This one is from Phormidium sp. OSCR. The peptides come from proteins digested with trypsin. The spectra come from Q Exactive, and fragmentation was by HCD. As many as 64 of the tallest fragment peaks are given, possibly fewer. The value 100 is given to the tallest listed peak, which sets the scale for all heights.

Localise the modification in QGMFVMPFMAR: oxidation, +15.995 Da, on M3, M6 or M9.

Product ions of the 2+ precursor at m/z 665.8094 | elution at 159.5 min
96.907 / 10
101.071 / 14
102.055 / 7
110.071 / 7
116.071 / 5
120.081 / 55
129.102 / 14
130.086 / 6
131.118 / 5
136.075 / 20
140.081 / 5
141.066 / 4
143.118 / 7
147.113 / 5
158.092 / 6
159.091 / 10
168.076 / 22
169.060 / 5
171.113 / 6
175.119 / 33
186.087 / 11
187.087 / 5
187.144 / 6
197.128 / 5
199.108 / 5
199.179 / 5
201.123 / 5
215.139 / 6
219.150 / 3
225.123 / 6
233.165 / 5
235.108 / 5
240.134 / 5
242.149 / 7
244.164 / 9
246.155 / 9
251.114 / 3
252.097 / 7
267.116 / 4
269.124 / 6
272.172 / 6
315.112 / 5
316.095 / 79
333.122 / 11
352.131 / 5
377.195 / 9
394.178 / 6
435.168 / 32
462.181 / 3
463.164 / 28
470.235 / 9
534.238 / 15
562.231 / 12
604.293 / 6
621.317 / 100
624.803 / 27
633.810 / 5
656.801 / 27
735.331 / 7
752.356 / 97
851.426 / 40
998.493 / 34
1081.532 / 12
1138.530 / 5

Position of the modification: M3. Written out: QGM(ox)FVMPFMAR. Ion evidence (y(6) at 752.356, y(7) at 851.426 and y(8) at 998.493) fits M3, not M6. With the modification on M3 there is a fit to y(5) at 621.317, y(6) at 752.356 and y(7) at 851.426; with it on M9 there is not.

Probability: 0.99
Fragment ions: a(1) at 101.071, Imm-F at 120.081, a(2) at 158.092, b(2)-18 at 168.076, b(2)-17 at 169.060, y(1) at 175.119, b(2) at 186.087, y(2) at 246.155, b(3)-64 at 269.124, b(3)-18 at 315.112, b(3)-17 at 316.095, b(3) at 333.122, internal-GM(ox)F at 352.131, y(3) at 377.195, internal-M(ox)FV at 394.178, b(4)-18 at 462.181, b(4)-17 at 463.164, b(5)-17 at 562.231, y(5)-17 at 604.293, y(5) at 621.317, prec-64(2+) at 633.810, prec-18(2+) at 656.801, y(6)-17 at 735.331, y(6) at 752.356, y(7) at 851.426, y(8) at 998.493, y(9)-64 at 1081.532